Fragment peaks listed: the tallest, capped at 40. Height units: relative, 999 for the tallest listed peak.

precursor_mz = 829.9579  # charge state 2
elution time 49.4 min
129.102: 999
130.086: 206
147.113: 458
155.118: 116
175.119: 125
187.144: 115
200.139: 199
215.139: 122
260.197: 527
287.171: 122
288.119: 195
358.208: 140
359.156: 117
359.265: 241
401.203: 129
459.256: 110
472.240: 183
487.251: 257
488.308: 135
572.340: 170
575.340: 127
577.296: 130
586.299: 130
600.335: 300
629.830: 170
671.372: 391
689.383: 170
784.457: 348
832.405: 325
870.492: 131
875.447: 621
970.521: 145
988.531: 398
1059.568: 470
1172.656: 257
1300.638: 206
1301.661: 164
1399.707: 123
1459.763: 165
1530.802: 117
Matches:
#1 KASAELALGENSEVLK (prob. 99%)
Modifications: none | Molecular formula: C71H123N19O26 | Monoisotopic mass: 1657.8887 Da | Mass error: +7.6 ppm | Matched intensity: 85% | Source protein: Aspartate aminotransferase, mitochondrial (GOT2, P00505) | Location: 107-122 | Species: Homo sapiens | Observed mass: 1657.901 Da | Residues whose order the peaks leave open: G9-E10
Peak labels: 147.11: y1 | 260.20: y2 | 359.27: y3 | 488.31: y4 | 575.34: y5 | 689.38: y6 | 875.45: y8 | 988.53: y9 | 1059.57: y10 | 1172.66: y11 | 1459.76: y14 | 1530.80: y15 | 200.14: b2 | 287.17: b3 | 358.21: b4 | 487.25: b5 | 600.34: b6 | 671.37: b7 | 784.46: b8 | 970.52: b10 | 586.30: b12 2+ | 1300.64: b13 | 1399.71: b14 | 129.10: y1-H2O | 130.09: y1-NH3 | 577.30: b12-H2O 2+ | 459.26: a5 | 572.34: a6 | 288.12: internal SAE | 359.16: internal ASAE | 401.20: internal SAEL

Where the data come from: The sample originates from Homo sapiens. Conditions of this sample: clinical group: histologically normal; time: fetal; material: liver; extract: basic reversed-phase peptide fractionation; method: basic reversed-phase fractionation, LTQ Orbitrap Elite; fraction: 31. Fragment ions were generated by HCD.